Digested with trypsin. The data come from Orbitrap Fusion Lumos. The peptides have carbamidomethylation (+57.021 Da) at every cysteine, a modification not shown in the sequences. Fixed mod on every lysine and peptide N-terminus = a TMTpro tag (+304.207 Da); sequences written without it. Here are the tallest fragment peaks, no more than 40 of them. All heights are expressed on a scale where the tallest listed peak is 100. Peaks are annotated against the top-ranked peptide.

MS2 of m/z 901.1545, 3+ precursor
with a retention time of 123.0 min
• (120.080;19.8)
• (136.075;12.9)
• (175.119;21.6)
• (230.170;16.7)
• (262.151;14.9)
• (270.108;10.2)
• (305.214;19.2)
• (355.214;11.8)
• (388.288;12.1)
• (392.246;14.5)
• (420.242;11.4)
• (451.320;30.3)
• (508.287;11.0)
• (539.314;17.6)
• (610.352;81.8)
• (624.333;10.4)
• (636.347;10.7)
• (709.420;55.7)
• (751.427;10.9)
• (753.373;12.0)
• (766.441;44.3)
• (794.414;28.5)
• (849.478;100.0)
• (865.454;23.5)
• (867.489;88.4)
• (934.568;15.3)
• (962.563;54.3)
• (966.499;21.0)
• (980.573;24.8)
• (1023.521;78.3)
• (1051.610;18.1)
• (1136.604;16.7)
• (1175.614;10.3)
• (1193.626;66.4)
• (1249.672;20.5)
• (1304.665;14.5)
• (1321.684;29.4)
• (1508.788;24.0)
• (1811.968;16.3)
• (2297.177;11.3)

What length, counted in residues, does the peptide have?
24 residues long.

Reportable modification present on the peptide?
Nope.

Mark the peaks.
imm F (120.080), y1 (175.119), y2 (262.151), tag ion (305.214), b1 (392.246), y4 (508.287), b2 (539.314), b3 (610.352), y5 (636.347), b4 (709.420), b5 (766.441), y7 (794.414), b6-H2O (849.478), y8 (865.454), b6 (867.489), b7-H2O (962.563), y9 (966.499), b7 (980.573), y10 (1023.521), b8 (1051.610), y11 (1136.604), y12-H2O (1175.614), y12 (1193.626), b10-H2O (1249.672), y13-NH3 (1304.665), y13 (1321.684)

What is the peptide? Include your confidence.
- SFAVGTLAESIQGLGTASAQFVSR | 0.99

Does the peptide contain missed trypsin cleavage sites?
There are none.

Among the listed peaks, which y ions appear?
y1, y2, y4, y5, y7, y8, y9, y10, y11, y12 and y13.

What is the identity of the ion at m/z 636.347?
The peak at m/z 636.347 is assigned to y5, which represents the last 5 residues (QFVSR), charge 1+.

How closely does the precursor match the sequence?
Using the theoretical m/z of 901.1542, one obtains an error of +0.3 ppm.